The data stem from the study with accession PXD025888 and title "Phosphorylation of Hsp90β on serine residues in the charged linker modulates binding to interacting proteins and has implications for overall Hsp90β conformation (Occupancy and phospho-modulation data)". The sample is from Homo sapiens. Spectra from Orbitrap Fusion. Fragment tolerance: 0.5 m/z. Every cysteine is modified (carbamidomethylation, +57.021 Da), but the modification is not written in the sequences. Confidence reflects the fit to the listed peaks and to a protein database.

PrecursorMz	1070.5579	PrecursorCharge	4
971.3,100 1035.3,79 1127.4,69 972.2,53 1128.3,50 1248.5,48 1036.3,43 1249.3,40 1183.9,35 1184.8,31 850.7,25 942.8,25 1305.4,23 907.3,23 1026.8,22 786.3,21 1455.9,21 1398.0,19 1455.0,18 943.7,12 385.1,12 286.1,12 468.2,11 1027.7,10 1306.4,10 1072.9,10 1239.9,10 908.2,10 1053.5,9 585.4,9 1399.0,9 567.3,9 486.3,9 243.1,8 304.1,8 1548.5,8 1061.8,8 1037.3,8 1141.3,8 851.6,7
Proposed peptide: no peptide assigned
Observed mass: 4278.202 Da